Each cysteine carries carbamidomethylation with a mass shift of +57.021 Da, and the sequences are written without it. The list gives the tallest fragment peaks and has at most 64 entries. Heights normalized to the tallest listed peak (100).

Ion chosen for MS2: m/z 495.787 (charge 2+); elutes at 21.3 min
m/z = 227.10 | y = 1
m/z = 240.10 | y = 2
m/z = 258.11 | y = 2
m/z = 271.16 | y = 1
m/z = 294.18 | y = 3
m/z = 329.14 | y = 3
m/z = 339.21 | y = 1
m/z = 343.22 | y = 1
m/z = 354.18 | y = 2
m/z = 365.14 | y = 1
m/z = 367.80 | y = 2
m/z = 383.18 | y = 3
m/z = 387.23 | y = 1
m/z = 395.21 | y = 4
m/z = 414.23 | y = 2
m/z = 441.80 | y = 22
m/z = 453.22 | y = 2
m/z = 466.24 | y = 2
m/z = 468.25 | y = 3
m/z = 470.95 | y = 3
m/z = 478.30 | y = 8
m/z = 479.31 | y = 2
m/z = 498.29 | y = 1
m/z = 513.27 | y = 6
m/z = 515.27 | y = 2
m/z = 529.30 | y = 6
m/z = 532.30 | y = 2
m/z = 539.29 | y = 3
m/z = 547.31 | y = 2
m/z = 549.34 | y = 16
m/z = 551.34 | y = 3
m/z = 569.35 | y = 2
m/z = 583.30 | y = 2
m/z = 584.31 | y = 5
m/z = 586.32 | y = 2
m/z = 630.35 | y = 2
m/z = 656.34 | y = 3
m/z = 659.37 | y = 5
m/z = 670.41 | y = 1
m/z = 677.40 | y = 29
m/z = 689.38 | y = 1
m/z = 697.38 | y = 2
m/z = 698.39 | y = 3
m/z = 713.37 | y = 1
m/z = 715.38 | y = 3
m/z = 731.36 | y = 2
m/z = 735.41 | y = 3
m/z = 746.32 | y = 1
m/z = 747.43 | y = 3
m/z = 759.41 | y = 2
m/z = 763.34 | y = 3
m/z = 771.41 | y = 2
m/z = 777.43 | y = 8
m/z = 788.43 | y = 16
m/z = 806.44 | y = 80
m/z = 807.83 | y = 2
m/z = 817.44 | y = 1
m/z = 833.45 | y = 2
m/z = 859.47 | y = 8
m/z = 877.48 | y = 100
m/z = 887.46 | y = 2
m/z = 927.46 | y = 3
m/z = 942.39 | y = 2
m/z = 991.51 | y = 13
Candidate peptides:
1. LAEQAALFK: 99%
Theoretical neutral mass: 989.5546 Da
Explained intensity: 65%
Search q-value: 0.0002
Matched peaks: {"y2+": 294.18, "y4+": 478.30, "y5+": 549.34, "y6+": 677.40, "y6++": 339.21, "y7+": 806.44, "y8+": 877.48, "b5+": 513.27, "b6+": 584.31, "b7+": 697.38, "y7-H2O+": 788.43, "y7-NH3++": 395.21, "y8-H2O+": 859.47}

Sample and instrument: The biological material was derived from Phytophthora nicotianae. Sample details: material: zoospore cell body membrane fraction; time: zoospore stage; medium: V8 liquid medium, then 2% water agar for 7 days, zoospores released in water; extract: membrane-enriched (Mem-PER), SDS-PAGE gel band in-gel tryptic digest. The proteins underwent trypsin digestion. MS/MS acquired on timsTOF Pro.